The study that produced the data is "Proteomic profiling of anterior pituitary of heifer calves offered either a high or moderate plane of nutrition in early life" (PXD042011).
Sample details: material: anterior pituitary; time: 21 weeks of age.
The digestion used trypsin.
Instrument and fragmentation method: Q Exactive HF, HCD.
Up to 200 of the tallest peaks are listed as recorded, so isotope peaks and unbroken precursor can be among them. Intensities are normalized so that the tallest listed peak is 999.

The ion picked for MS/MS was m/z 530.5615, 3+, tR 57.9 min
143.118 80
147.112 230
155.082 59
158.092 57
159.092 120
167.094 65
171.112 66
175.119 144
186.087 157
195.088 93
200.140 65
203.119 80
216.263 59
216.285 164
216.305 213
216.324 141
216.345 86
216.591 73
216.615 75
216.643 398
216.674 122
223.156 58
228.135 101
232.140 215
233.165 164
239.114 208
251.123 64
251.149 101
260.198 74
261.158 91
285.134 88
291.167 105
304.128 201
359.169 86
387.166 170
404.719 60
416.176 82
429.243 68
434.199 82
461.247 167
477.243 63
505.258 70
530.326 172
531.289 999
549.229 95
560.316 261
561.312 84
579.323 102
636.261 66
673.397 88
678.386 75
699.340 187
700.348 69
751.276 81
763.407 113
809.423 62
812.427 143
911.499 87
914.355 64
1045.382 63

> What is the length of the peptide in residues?
The peptide has 13 residues.

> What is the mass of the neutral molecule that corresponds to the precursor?
1588.663 Da, from (m/z − 1.00728) × 3.

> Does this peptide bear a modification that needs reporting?
None.

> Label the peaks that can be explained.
{"175.119": "y1", "232.140": "y2", "434.199": "y4", "549.229": "y5", "636.261": "y6", "751.276": "y7", "914.355": "y8", "1045.382": "y9", "261.158": "b2", "158.092": "y1-NH3", "233.165": "a2"}

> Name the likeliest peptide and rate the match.
FLFHMYDSDSDGR
ID confidence: 99%
Other candidates: none close

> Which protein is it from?
Calcineurin B homologous protein 3 (TESC, A0AAA9RW98), residues 117 to 129.

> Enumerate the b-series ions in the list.
b2.

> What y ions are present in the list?
y1, y2, y4, y5, y6, y7, y8 and y9.

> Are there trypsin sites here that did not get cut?
Zero.